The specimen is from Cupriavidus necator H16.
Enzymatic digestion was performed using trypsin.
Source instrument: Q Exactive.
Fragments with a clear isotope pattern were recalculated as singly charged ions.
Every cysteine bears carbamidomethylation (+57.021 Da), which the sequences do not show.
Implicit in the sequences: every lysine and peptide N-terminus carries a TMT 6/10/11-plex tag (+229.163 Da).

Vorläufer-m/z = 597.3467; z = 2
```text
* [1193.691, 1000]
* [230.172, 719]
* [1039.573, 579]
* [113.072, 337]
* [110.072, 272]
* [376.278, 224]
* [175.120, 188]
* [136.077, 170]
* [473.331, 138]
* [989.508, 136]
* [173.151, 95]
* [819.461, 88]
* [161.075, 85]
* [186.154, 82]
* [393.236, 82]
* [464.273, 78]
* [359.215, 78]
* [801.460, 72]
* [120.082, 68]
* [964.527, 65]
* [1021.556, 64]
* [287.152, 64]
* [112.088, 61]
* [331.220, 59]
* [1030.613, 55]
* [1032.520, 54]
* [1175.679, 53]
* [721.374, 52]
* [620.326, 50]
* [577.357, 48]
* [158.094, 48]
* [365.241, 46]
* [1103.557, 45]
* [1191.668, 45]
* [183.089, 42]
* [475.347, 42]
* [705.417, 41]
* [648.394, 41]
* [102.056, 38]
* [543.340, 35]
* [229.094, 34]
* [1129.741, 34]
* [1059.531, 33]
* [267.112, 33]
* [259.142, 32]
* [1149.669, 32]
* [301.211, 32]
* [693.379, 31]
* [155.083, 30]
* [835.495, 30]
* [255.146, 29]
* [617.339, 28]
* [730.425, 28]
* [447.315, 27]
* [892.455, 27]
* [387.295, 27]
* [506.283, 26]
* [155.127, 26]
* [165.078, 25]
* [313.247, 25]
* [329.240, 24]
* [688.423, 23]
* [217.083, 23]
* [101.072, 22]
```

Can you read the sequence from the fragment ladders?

At charge 2+, a precursor m/z of 597.3467 gives a neutral mass of 1192.679 Da.

y series, C-terminal end first, starting from the mass of water plus a proton (19.018):
y1 175.120: +156.102 = R
y(n) 617.339: +442.219 = a stretch of undetermined residues
y(n) 730.425: +113.086 = L/I
y(n) 801.460: +71.035 = A
Remainder from the last y ion to MH+: 392.23 = Y with the terminal +229.16

The b ions, taken from the N-terminus, build up from a proton (1.007):
b1 393.236: +392.229 = Y with the terminal +229.16
b2 464.273: +71.037 = A
b3 577.357: +113.084 = L/I
b4 648.394: +71.037 = A
b5 705.417: +57.023 = G
b6 819.461: +114.044 = N
From: last b ion; to: whole peptide (MH+ - H2O); difference: 356.21 = a stretch of undetermined residues

From b 819.461, y 175.120 and the neutral mass: 200.11 = a mass that would fit L/I + S, or T + V

Putting the steps together: YALAGN[200.11]R. This is not a full sequence. Any L could be I.

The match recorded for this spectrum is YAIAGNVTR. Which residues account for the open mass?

200.11 Da is VT, whose residues add up to 200.116.
The whole peptide comes to 1192.677 Da, against 1192.679 measured.

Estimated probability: 0.99
Peak labels: {"112.09": "immonium R-NH3", "136.08": "immonium Y", "158.09": "y_1-NH3", "175.12": "y_1", "230.17": "whole tag", "259.14": "y_2-NH3", "365.24": "a_1", "393.24": "b_1", "464.27": "b_2", "577.36": "b_3", "617.34": "y_6", "648.39": "b_4", "705.42": "b_5", "730.43": "y_7", "801.46": "y_8", "819.46": "b_6", "1193.69": "precursor"}